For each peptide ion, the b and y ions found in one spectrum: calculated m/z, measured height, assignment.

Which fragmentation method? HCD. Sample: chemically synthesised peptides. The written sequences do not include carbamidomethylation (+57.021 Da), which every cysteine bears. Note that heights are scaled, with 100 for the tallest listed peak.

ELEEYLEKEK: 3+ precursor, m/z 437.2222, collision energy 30
147.1128 | 100 = y1
243.1339 | 39 = b2
276.1554 | 40 = y2
323.6921 | 21 = y5++
404.2504 | 50 = y3
517.7557 | 6 = b8++
533.2930 | 82 = y4
646.3770 | 66 = y5
809.4404 | 23 = y6

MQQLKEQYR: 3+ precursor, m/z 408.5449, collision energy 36
175.1190 | 34 = y1
260.1064 | 10 = b2
338.1823 | 24 = y2
362.1928 | 14 = y5++
388.1649 | 3 = b3
418.7349 | 4 = y6++
466.2408 | 53 = y3
482.7642 | 1 = y7++
595.2834 | 100 = y4
723.3784 | 64 = y5
836.4625 | 32 = y6
964.5211 | 2 = y7

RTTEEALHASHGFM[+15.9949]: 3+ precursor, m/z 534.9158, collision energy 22
166.0532 | 100 = y1
313.1216 | 15 = y2
370.1431 | 14 = y3
401.6687 | 39 = y7++
458.2107 | 11 = y8++
469.7382 | 39 = b8++
488.2463 | 5 = b4
493.7293 | 20 = y9++
505.2567 | 13 = b9++
548.7727 | 6 = b10++
558.2505 | 8 = y10++
594.2341 | 7 = y5
617.2889 | 48 = b5
617.3022 | 48 = b11++
645.8129 | 44 = b12++
665.2712 | 31 = y6
688.3260 | 20 = b6
719.3471 | 88 = b13++
801.4101 | 24 = b7
802.3301 | 8 = y7

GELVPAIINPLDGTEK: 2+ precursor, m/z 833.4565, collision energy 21
147.1128 | 3 = y1
187.0713 | 4 = b2
300.1554 | 73 = b3
399.2238 | 54 = b4
434.2245 | 4 = y4
634.3483 | 100 = y12++
680.3978 | 9 = b7
683.8824 | 6 = y13++
759.3883 | 6 = y7
873.4312 | 7 = y8
986.5153 | 12 = y9
1099.5994 | 4 = y10
1170.6365 | 4 = y11
1267.6892 | 84 = y12

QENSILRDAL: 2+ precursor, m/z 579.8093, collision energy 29
132.1019 | 55 = y1
203.1390 | 11 = y2
258.1085 | 19 = b2
372.1514 | 7 = b3
474.2671 | 45 = y4
514.2620 | 29 = b9++
587.3511 | 100 = y5
700.4352 | 44 = y6
787.4672 | 38 = y7
901.5101 | 83 = y8
1030.5527 | 21 = y9

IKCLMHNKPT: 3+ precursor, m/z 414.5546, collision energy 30
120.0655 | 3 = y1
217.1183 | 100 = y2
242.1863 | 4 = b2
298.6612 | 8 = y5++
345.2133 | 8 = y3
364.1814 | 5 = y6++
392.2039 | 1 = b6++
402.2169 | 6 = b3
420.7234 | 3 = y7++
449.2253 | 2 = b7++
459.2562 | 8 = y4
500.7388 | 25 = y8++
513.2728 | 2 = b8++
515.3010 | 1 = b4
564.7863 | 25 = y9++
596.3151 | 13 = y5
727.3556 | 10 = y6
783.4004 | 1 = b6
840.4396 | 5 = y7
897.4434 | 2 = b7
1000.4703 | 4 = y8

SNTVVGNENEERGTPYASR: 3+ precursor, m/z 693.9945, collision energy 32
175.1190 | 4 = y1
202.0822 | 14 = b2
262.1510 | 1 = y2
297.1557 | 1 = y5++
303.1299 | 13 = b3
333.1881 | 1 = y3
402.1983 | 4 = b4
454.2408 | 3 = y8++
496.2514 | 1 = y4
501.2667 | 1 = b5
518.7621 | 4 = y9++
583.2834 | 1 = y10++
593.3042 | 5 = y5
640.3049 | 7 = y11++
693.8159 | 1 = b13++
704.8262 | 3 = y12++
744.3397 | 1 = b14++
751.3734 | 3 = y7
761.8477 | 7 = y13++
790.3584 | 75 = y14++
839.8926 | 100 = y15++
889.4268 | 26 = y16++
907.4744 | 1 = y8
939.9507 | 17 = y17++
1036.5171 | 1 = y9
1522.6881 | 1 = y13

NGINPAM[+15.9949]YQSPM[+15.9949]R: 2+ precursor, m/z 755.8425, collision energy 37
172.0717 | 100 = b2
175.1190 | 11 = y1
285.1557 | 80 = b3
399.1987 | 8 = b4
419.2071 | 17 = y3
506.2391 | 22 = y4
556.7468 | 14 = y9++
634.2977 | 13 = y5
714.3239 | 1 = b7
797.3610 | 18 = y6
944.3964 | 11 = y7
1015.4336 | 8 = y8
1112.4863 | 17 = y9
1226.5293 | 6 = y10

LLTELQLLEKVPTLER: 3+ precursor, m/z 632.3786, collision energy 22
175.1190 | 2 = y1
227.1754 | 27 = b2
308.1767 | 6 = y5++
328.2231 | 3 = b3
518.2933 | 3 = y4
591.3607 | 13 = b10++
599.3637 | 3 = y10++
615.3461 | 45 = y5
640.8948 | 8 = b11++
663.3930 | 3 = y11++
698.4083 | 3 = b6
719.9351 | 7 = y12++
784.4564 | 9 = y13++
834.9802 | 100 = y14++
891.5222 | 10 = y15++
924.5764 | 3 = b8
1053.6190 | 4 = b9
1181.7140 | 2 = b10

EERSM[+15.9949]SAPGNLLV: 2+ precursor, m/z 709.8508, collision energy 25
231.1703 | 13 = y2
415.1936 | 1 = b3
515.3188 | 1 = y5
538.2273 | 20 = b10++
594.7693 | 100 = b11++
612.3715 | 26 = y6
649.2610 | 2 = b5
651.3113 | 25 = b12++
683.4086 | 2 = y7
736.2930 | 3 = b6
807.3301 | 36 = b7
1004.5081 | 7 = y10
1075.4473 | 9 = b10
1188.5314 | 20 = b11